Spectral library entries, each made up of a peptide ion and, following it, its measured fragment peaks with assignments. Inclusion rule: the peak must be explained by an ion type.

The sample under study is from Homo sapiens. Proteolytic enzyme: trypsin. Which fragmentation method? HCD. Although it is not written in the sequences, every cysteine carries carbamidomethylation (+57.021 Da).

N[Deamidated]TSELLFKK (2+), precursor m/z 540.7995
120.081	94	immonium F
129.102	486	y(1)-18
130.086	188	y(1)-17
147.113	314	y(1)
189.087	949	a(2)
199.071	275	b(2)-18
217.082	558	b(2)
243.136	51	EL internal
257.199	27	y(2)-18
275.207	289	y(2)
276.170	261	FK internal
286.102	224	b(3)-18
312.157	26	SEL-18 internal
330.165	200	SEL internal
415.145	120	b(4)-18
422.275	379	y(3)
432.763	207	y(7)^2+
433.160	83	b(4)
443.250	94	SELL internal
483.286	213	y(8)^2+
535.360	364	y(4)
546.240	92	b(5)
648.444	458	y(5)
777.485	288	y(6)
864.518	999	y(7)
Assignment confidence: 99%

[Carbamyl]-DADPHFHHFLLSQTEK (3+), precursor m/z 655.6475
120.081	480	immonium F
129.102	834	y(1)-18
130.086	495	y(1)-17
131.045	648	a(1)
147.113	862	y(1)
159.041	765	b(1)
159.077	558	AD-28 internal
187.072	764	AD internal
207.124	376	PH-28 internal
216.099	289	SQ internal
230.078	684	b(2)
235.119	999	PH internal
257.140	393	HF-28 internal
258.145	549	y(2)-18
275.126	224	HH internal
276.157	394	y(2)
285.135	655	HF internal
377.203	591	y(3)
382.189	332	PHF internal
422.196	282	HFH internal
500.707	279	b(8)^2+
519.249	335	PHFH internal
540.951	363	y(13)^3+
551.795	416	y(9)^2+
579.221	366	b(5)
592.295	932	y(5)
705.379	870	y(6)
762.397	207	y(12)^2+
810.916	585	y(13)^2+
818.464	969	y(7)
863.342	407	b(7)
965.533	908	y(8)
1102.593	408	y(9)
Assignment confidence: 99%

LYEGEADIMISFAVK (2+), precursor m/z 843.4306
136.076	254	immonium Y
147.113	118	y(1)
187.072	26	EG internal
246.182	62	y(2)
249.160	999	a(2)
265.118	27	YE-28 internal
277.156	749	b(2)
293.113	104	YE internal
298.104	68	EGE-18 internal
300.156	49	ADI internal
316.116	111	EGE internal
317.219	144	y(3)
350.138	46	YEG internal
387.151	21	EGEA internal
388.190	20	b(3)-18
406.198	264	b(3)
429.197	23	EADI internal
463.220	69	b(4)
464.287	180	y(4)
479.179	23	YEGE internal
551.322	423	y(5)
564.270	75	a(5)
574.252	29	b(5)-18
592.264	187	b(5)
635.307	46	a(6)
645.287	30	b(6)-18
663.297	122	b(6)
664.404	250	y(6)
705.356	294	y(13)^2+
778.330	148	b(7)
786.888	149	y(14)^2+
787.387	162	y(14)^2+ M+1
795.446	584	y(7)
834.424	101	precursor-18^2+
873.399	48	b(8)-18
891.410	144	b(8)
908.532	258	y(8)
1004.449	23	b(9)-18
1022.449	74	b(9)
1023.563	508	y(9)
1094.596	644	y(10)
1135.541	101	b(10)
1223.648	158	y(11)
1262.651	19	y(12)-18
1280.659	679	y(12)
1391.694	102	y(13)-18
1409.704	721	y(13)
1572.756	19	y(14)
Assignment confidence: 99%